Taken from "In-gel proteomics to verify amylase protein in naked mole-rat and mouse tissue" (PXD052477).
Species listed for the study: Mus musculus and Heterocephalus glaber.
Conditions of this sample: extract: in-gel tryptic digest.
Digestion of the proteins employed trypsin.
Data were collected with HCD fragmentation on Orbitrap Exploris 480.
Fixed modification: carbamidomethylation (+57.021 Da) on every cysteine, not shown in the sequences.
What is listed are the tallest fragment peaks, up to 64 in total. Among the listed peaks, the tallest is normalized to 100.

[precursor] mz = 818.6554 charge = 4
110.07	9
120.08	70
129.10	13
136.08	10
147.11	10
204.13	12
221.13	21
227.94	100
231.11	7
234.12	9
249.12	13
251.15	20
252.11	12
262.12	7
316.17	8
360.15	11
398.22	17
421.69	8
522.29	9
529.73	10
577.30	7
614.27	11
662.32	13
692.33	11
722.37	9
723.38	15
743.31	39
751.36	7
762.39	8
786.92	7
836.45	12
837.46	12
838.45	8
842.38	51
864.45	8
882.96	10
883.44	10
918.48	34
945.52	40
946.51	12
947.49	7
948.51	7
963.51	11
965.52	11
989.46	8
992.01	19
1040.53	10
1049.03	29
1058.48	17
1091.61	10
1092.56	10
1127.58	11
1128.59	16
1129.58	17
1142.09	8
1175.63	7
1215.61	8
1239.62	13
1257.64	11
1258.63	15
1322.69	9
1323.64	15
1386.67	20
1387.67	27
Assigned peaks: 110.07 [immonium H] | 120.08 [immonium F] | 129.10 [y1-H2O] | 136.08 [immonium Y] | 147.11 [y1] | 234.12 [int. NF-CO] | 252.11 [b2] | 262.12 [int. NF] | 421.69 [b7^2] | 522.29 [y4] | 529.73 [b9-H2O^2] | 614.27 [b5] | 743.31 [b6] | 751.36 [y6] | 842.38 [b7] | 864.45 [y7] | 882.96 [y15^2] | 918.48 [y16^2] | 963.51 [y8] | 989.46 [b8] | 992.01 [y17^2] | 1049.03 [y18^2] | 1058.48 [b9-H2O] | 1091.61 [y9] | 1142.09 [y20^2] | 1215.61 [y21^2]
Match: NHYQAEVFSVNFAESEEAKKVINDFVEK
Reliability: high, 99%
Formula: C147H219N37O48
Calculated monoisotopic mass: 3270.5833 Da
Precursor error: +2.8 ppm
Observed mass: 3270.592 Da
Residues whose order the peaks leave open: N1-H2, Y3-A5, S9-V10, E14-K19, N23-D24, F25-E27